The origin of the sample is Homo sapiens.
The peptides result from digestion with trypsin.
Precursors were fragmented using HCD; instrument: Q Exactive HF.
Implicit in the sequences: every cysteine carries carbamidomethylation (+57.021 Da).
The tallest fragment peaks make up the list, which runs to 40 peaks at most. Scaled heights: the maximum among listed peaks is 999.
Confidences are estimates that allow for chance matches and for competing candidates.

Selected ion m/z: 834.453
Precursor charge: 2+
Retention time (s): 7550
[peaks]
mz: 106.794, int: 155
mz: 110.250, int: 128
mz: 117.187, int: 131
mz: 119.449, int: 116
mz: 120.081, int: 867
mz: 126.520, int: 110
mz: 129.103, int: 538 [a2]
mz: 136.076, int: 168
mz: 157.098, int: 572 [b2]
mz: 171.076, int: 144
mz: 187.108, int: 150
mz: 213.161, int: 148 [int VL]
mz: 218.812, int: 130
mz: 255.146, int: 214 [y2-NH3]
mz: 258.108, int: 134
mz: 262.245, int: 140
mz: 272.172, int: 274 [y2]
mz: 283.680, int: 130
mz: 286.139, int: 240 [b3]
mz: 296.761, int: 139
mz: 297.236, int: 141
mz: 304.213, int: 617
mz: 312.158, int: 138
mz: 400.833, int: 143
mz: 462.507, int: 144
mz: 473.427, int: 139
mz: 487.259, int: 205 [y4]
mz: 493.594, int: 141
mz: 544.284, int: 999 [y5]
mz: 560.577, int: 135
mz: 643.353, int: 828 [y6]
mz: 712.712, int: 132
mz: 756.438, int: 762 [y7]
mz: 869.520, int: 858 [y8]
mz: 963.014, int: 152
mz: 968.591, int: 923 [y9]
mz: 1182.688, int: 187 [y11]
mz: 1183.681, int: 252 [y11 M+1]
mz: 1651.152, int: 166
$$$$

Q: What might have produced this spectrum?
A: GVEEADVVLLVGTNPR
Est. probability: 0.99

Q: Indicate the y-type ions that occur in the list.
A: y2, y4, y5, y6, y7, y8, y9 and y11.

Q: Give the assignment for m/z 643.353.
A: The signal at m/z 643.353 is annotated y6: the last 6 residues (VGTNPR), charge 1+.